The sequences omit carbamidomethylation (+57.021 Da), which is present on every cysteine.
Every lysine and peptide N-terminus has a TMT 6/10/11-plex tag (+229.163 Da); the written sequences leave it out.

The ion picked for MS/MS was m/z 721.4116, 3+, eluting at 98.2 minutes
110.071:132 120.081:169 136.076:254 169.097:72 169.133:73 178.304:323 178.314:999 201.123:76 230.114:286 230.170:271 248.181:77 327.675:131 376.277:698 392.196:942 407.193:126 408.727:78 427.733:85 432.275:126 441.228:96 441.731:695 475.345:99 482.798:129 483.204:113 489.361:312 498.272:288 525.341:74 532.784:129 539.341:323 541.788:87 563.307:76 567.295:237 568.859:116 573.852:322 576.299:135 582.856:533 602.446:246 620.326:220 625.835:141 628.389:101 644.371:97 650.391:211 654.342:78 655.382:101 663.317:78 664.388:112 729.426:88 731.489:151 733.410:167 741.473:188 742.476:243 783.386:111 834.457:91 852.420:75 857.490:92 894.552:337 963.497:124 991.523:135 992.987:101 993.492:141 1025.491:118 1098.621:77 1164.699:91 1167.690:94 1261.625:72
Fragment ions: Imm-H (110.071), Imm-Y (136.076), tag ion (230.170), b4(2+) (327.675), y1 (376.277), b5(2+) (392.196), b6(2+) (441.731), y2 (489.361), b7(2+) (498.272), b8-H2O(2+) (532.784), b8(2+) (541.788), b9-H2O(2+) (576.299), y3 (602.446), b10-H2O(2+) (625.835), b4 (654.342), y4 (731.489), b5 (783.386), y5 (894.552), y8 (1167.690)
First choice: EGTHEVISSVYELLK
Certainty: 99%
Lower-ranked matches: none
Elemental formula: C92[13C]8H162N20[15N]2O30 | Precursor error: +4.3 ppm | Order not shown by the fragments: E1-H4, S9-V10

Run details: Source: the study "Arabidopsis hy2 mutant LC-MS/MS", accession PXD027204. The biological material was derived from Arabidopsis thaliana. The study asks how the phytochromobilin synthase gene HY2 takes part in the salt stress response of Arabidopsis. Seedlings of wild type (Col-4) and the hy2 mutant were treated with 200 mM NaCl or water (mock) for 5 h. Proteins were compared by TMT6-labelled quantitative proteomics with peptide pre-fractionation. Experimental condition: strain: Col-4; material: seedlings; genotype: wild type; medium: half-strength Murashige and Skoog, 1% sucrose, agar; fraction: 5. The proteins were cleaved with trypsin. The measurements used Orbitrap Fusion Lumos as the mass spectrometer and HCD for fragmentation.